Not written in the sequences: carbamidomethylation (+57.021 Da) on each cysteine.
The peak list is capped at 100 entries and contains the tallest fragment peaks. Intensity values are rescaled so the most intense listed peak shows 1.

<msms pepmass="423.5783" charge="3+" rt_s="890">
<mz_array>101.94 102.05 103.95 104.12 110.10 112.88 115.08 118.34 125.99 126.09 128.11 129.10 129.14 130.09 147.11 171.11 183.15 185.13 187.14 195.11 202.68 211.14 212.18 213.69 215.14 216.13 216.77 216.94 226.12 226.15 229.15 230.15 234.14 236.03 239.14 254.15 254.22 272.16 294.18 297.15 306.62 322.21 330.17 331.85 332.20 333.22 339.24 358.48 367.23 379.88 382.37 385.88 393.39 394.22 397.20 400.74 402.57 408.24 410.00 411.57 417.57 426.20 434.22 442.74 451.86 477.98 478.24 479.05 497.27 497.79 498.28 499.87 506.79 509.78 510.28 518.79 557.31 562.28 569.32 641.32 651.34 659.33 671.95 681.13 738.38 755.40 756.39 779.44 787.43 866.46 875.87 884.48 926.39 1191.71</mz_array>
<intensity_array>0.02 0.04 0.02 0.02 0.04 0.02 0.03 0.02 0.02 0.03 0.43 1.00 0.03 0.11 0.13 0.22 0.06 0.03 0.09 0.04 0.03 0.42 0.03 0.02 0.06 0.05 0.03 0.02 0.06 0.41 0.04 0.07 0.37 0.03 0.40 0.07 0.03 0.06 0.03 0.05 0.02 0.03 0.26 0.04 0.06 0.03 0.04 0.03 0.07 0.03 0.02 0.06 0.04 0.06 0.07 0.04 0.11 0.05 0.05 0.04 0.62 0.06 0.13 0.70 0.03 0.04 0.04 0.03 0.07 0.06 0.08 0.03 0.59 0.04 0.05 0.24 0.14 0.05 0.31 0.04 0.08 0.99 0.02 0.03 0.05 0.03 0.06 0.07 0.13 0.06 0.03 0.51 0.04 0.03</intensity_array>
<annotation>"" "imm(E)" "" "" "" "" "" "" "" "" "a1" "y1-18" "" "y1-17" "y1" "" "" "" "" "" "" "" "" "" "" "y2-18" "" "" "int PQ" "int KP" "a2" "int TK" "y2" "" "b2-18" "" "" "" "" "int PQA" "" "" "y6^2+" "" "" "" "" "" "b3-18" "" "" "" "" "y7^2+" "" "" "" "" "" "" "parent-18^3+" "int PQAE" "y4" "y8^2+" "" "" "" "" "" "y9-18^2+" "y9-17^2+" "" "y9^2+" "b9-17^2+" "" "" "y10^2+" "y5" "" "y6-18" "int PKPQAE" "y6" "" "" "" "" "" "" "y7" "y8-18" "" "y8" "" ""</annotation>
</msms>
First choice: (+42.01)-LTKPKPQAESK (99%)
Modified residues: acetylation on the N-terminus
Calculated monoisotopic mass: 1267.7136 Da
Error: -0.4 ppm
Intensity explained: 69%
Cleavages seen: 9 of 10
Source protein: Pleiotrophin (PTN, P21246)
Protein's organism: Homo sapiens
Residues the ladder does not order: A8-E9

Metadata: In terms of species, the sample is from Homo sapiens. Digestion protease: trypsin. Spectra were acquired by HCD fragmentation.